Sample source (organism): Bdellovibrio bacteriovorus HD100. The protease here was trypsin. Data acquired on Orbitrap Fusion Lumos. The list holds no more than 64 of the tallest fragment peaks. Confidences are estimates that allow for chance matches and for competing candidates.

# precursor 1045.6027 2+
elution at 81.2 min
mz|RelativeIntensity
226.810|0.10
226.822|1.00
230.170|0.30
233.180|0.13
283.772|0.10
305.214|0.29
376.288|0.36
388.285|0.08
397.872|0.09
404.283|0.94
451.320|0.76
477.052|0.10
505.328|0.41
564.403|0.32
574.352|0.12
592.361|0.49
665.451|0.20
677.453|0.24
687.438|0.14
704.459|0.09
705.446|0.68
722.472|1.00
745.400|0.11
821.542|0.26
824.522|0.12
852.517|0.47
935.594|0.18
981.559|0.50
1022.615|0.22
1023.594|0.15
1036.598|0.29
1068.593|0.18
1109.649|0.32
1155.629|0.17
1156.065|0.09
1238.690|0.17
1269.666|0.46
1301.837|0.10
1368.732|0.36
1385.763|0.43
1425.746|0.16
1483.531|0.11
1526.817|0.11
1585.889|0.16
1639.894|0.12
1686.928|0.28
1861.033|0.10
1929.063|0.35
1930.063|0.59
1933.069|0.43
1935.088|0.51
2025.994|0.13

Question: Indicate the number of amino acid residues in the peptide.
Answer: A total of 14 residues.

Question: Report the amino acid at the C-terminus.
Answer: K, that is, lysine.

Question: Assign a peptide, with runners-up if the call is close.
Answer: (tmtpro)-VTSIFESSNVGTLK(tmtpro) (very high, 99%)

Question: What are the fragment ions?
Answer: 305.214 (cleaved tag), 376.288 (a1), 404.283 (b1), 451.320 (y1), 505.328 (b2), 564.403 (y2), 574.352 (b3-H2O), 592.361 (b3), 665.451 (y3), 677.453 (a4), 687.438 (b4-H2O), 704.459 (y4-H2O), 705.446 (b4), 722.472 (y4), 821.542 (y5), 824.522 (a5), 852.517 (b5), 935.594 (y6), 981.559 (b6), 1022.615 (y7), 1036.598 (prec-H2O(2+)), 1068.593 (b7), 1109.649 (y8), 1155.629 (b8), 1238.690 (y9), 1269.666 (b9), 1368.732 (b10), 1385.763 (y10), 1425.746 (b11), 1526.817 (b12), 1585.889 (y12), 1639.894 (b13), 1686.928 (y13)

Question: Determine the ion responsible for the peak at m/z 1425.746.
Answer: That's b11 at m/z 1425.746, in other words the first 11 residues (VTSIFESSNVG), charge 1+.

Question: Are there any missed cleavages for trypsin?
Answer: No site was missed.